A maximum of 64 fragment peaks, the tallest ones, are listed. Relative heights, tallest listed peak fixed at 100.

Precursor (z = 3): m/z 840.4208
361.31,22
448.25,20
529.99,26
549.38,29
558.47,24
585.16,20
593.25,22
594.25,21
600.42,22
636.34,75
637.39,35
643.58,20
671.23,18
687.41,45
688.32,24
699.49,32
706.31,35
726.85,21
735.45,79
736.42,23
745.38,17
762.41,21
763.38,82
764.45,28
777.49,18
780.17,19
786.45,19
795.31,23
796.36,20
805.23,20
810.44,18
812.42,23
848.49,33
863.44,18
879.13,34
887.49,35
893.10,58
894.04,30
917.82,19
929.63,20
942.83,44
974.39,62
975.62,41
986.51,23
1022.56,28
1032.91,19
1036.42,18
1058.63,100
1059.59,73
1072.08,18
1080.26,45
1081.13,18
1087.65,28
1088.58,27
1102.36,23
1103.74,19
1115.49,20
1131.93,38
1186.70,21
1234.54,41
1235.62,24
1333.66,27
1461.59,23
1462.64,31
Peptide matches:
1. GC(cam)VTDMVEENVVQPLLVSTSSVR (confidence 0.99)
Calculated mass: 2518.2407 Da | Mass error: -0.1 ppm | Matched intensity: 53% | Backbone bonds with an ion: 12 of 22 | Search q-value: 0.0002 | Organism: Trypanosoma cruzi
What each peak is: 361.31: y3; 448.25: y4; 549.38: y5; 636.34: y6; 735.45: y7; 848.49: y8; 1058.63: y10; 529.99: y10++; 1186.70: y11; 643.58: y12++; 879.13: y16++; 1102.36: y20++; 763.38: b7; 1234.54: b11; 1333.66: b12; 1461.59: b13; 780.17: b14++; 893.10: b16++; 942.83: b17++; 1036.42: b19++; 1080.26: b20++; 745.38: b7-H2O; 637.39: y6 isotope; 736.42: y7 isotope; 764.45: b7 isotope; 1059.59: y10 isotope; 1235.62: b11 isotope

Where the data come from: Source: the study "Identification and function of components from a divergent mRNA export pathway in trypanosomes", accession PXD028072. Species sampled: Trypanosoma cruzi Dm28c. Sample details: strain: Dm28c; genotype: wild type. Digest: trypsin. Instrument: LTQ Orbitrap XL ETD. Fragment masses are of low resolution, good to about 0.5 m/z.